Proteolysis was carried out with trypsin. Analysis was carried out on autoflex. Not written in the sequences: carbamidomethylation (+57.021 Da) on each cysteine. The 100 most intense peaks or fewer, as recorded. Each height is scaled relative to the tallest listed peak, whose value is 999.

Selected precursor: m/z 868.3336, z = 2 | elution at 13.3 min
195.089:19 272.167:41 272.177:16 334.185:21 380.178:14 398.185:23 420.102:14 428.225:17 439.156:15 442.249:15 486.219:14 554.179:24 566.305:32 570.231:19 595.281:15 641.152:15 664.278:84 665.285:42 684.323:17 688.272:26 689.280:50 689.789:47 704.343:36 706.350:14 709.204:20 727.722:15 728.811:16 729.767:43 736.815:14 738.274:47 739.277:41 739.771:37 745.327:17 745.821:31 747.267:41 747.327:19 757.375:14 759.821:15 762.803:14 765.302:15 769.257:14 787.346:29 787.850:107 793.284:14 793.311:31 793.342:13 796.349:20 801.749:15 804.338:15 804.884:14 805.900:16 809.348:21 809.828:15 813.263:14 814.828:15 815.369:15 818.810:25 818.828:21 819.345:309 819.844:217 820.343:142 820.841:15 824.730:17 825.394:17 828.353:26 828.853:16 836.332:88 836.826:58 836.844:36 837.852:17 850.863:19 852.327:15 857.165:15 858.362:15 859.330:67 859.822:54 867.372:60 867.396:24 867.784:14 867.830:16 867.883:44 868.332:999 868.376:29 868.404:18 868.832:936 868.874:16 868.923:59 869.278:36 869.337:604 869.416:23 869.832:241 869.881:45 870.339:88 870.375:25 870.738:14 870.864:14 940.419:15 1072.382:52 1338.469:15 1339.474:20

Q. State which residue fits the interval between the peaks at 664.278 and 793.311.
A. Taking the difference yields 129.033, in agreement with glutamate (E), residue mass 129.043.

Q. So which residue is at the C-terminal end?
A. That is arginine (R).

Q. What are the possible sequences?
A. LM[+15.9949]HGDEDEEPQS[+79.9663]PR
Confidence: firm

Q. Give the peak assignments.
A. 272.177 = y2; 334.185 = b3-CH4SO; 380.178 = b3-H2O; 398.185 = b3; 439.156 = internal HGDE; 566.305 = y5-H3PO4; 570.231 = b5; 664.278 = y5; 665.285 = y5 isotope; 689.280 = y12-H3PO4++; 729.767 = y12-NH3++; 738.274 = y12++; 762.803 = y13-H3PO4++; 793.311 = y6; 819.345 = parent-H3PO4++; 819.844 = parent-H3PO4++ isotope; 820.343 = parent-H3PO4++ 2nd isotope; 820.841 = parent-H3PO4++ 3rd isotope; 836.332 = parent-CH4SO++; 836.826 = parent-CH4SO++ isotope; 859.330 = parent-H2O++; 868.332 = parent++; 868.832 = parent++ isotope; 1072.382 = b9; 1338.469 = y11; 1339.474 = y11 isotope

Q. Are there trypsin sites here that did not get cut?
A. Zero missed sites.

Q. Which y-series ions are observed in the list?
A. y2, y5, y6, y11 and y12.